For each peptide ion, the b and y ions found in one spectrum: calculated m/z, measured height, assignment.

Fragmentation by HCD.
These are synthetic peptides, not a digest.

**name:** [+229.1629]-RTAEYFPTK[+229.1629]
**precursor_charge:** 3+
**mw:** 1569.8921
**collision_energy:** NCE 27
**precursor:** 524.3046
287.692=57 y3(2+)
344.203=23 b4(2+)
361.226=6 y4(2+)
376.276=10 y1
425.735=27 b5(2+)
477.323=18 y2
499.269=100 b6(2+)
547.795=10 b7(2+)
574.376=88 y3
598.319=4 b8(2+)
721.445=4 y4
850.462=8 b5
884.508=4 y5
997.530=12 b6

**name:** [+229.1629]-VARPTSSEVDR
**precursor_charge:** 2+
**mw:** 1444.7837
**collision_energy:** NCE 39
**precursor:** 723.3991
175.119=100 y1
290.146=3 y2
329.239=15 b1
389.214=19 y3
400.276=8 b2
518.257=1 y4
523.765=1 y9(2+)
529.296=14 b8(2+)
556.377=13 b3
559.283=3 y10(2+)
578.830=3 b9(2+)
636.343=43 b10(2+)
890.421=27 y8
928.541=1 b7
1057.584=13 b8
1117.560=2 y10
1271.679=50 b10

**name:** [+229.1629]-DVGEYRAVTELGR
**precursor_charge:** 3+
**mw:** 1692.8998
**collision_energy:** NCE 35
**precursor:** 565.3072
175.119=10 y1
232.140=2 y2
345.224=14 y3
444.266=4 b2
451.264=1 y8(2+)
474.267=4 y4
475.251=11 b6(2+)
501.287=8 b3
510.769=4 b7(2+)
532.796=100 y9(2+)
560.303=5 b8(2+)
575.315=19 y5
610.827=5 b9(2+)
625.828=5 y11(2+)
630.330=54 b4
674.383=10 y6
675.349=61 b10(2+)
731.891=8 b11(2+)
745.420=15 y7
760.401=18 b12(2+)
793.393=3 b5

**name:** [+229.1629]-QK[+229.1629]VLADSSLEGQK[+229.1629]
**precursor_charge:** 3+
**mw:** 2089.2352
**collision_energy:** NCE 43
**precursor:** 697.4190
358.247=56 b2(2+)
376.276=65 y1
407.781=51 b3(2+)
464.323=37 b4(2+)
499.842=17 b5(2+)
504.334=13 y2
557.355=100 b6(2+)
561.356=61 y3
600.871=23 b7(2+)
644.387=16 b8(2+)
690.398=24 y4
700.929=2 b9(2+)
715.487=13 b2
765.451=3 b10(2+)
793.961=1 b11(2+)
803.482=8 y5
814.555=9 b3
890.514=5 y6
927.639=5 b4
977.547=10 y7
998.676=2 b5
1092.573=3 y8
1113.703=7 b6
1163.611=4 y9
1200.735=1 b7
1276.695=2 y10
1287.767=2 b8
1375.763=1 y11

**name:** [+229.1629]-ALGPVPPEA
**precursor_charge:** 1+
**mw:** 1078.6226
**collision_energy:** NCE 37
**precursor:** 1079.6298
219.098=2 y2
301.207=69 b1
316.150=44 y3
413.203=96 y4
414.291=57 b2
471.313=100 b3
568.366=30 b4
667.434=53 b5
990.582=1 b8

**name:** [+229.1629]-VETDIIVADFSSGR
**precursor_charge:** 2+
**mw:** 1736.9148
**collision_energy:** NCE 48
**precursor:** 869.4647
175.119=52 y1
232.140=16 y2
319.172=13 y3
329.239=49 b1
406.204=11 y4
458.281=26 b2
553.273=47 y5
559.329=7 b3
668.300=3 y6
674.356=100 b4
739.337=1 y7
787.440=25 b5
838.405=1 y8
900.524=7 b6
999.592=1 b7
1064.573=3 y10

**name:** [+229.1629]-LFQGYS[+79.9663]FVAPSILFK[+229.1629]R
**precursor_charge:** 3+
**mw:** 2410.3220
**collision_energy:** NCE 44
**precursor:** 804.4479
175.119=49 y1
266.692=3 y2(2+)
340.226=4 y3(2+)
343.254=100 b1
396.768=8 y4(2+)
453.310=5 y5(2+)
490.323=60 b2
496.826=3 y6(2+)
532.377=7 y2
545.353=76 y7(2+)
580.871=38 y8(2+)
618.381=54 b3
630.406=6 y9(2+)
675.403=53 b4
679.445=10 y3
703.940=5 y10(2+)
792.529=12 y4
838.466=17 b5
905.613=5 y5
992.645=9 y6
1089.698=62 y7
1160.735=29 y8
1259.804=9 y9
1406.872=1 y10